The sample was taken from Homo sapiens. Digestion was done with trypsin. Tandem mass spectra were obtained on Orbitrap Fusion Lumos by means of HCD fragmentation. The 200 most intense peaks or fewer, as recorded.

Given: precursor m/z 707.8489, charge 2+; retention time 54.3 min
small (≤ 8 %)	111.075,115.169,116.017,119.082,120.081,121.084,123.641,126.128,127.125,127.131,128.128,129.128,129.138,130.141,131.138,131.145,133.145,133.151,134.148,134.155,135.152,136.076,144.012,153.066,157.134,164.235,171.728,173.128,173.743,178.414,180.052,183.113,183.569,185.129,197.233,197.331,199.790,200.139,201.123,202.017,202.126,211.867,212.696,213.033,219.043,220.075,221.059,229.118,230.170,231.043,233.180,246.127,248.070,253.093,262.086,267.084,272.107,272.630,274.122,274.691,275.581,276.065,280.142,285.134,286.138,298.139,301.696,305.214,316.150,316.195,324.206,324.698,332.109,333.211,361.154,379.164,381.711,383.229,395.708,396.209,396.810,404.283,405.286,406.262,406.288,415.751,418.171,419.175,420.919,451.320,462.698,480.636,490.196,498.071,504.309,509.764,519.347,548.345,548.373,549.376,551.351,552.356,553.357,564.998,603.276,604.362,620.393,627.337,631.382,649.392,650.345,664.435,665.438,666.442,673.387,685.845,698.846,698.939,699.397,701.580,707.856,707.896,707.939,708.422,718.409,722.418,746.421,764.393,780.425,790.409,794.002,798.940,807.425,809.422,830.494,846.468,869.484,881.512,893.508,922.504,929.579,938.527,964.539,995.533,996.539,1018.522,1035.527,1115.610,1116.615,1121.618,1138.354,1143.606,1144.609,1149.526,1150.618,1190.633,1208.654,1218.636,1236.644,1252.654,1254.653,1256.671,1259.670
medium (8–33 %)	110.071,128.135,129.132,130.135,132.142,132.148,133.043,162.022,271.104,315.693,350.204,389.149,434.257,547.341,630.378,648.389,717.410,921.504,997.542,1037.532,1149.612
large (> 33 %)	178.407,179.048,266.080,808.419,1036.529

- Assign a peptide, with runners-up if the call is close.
  [+304.2071]-ELTC[+57.0215]LDLSC[+57.0215] - high, 99%

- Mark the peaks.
  126.128 [reporter ion]; 127.125 [reporter ion]; 127.131 [reporter ion]; 128.128 [reporter ion]; 128.135 [reporter ion]; 129.128 [reporter ion]; 129.132 [reporter ion]; 129.138 [reporter ion]; 130.135 [reporter ion]; 130.141 [reporter ion]; 131.138 [reporter ion]; 131.145 [reporter ion]; 132.142 [reporter ion]; 132.148 [reporter ion]; 133.043 [immonium C(cam)]; 133.145 [reporter ion]; 133.151 [reporter ion]; 134.148 [reporter ion]; 134.155 [reporter ion]; 135.152 [reporter ion]; 173.128 [LS-CO internal]; 179.048 [y1]; 180.052 [y1 M+1]; 183.113 [LS-H2O internal]; 201.123 [LS internal]; 202.126 [LS internal M+1]; 229.118 [LD internal]; 246.127 [C[+57.0215]L-CO internal]; 248.070 [y2-H2O]; 262.086 [TC[+57.0215] internal]; 266.080 [y2]; 267.084 [y2 M+1]; 274.122 [C[+57.0215]L internal]; 298.139 [DLS-H2O internal]; 305.214 [tag ion]; 316.150 [DLS internal]; 361.154 [y3-H2O]; 379.164 [y3]; 389.149 [C[+57.0215]LD internal]; 406.262 [a1]; 434.257 [b1]; 490.196 [TC[+57.0215]LD internal]; 519.347 [a2]; 547.341 [b2]; 548.345 [b2 M+1]; 620.393 [a3]; 630.378 [b3-H2O]; 631.382 [b3-H2O M+1]; 648.389 [b3]; 649.392 [b3 M+1]; 698.846 [p-H2O 2+]; 780.425 [a4]; 790.409 [b4-H2O]; 808.419 [b4]; 809.422 [b4 M+1]; 893.508 [a5]; 921.504 [b5]; 922.504 [b5 M+1]; 1018.522 [b6-H2O]; 1036.529 [b6]; 1037.532 [b6 M+1]; 1121.618 [a7]; 1149.612 [b7]; 1150.618 [b7 M+1]; 1208.654 [a8]; 1218.636 [b8-H2O]; 1236.644 [b8]

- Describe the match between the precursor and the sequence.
  Error +2.0 ppm vs. calculated m/z 707.8475.

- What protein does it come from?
  Leucine-rich repeat-containing protein 42 (LRRC42, Q9Y546), residues 174 to 182.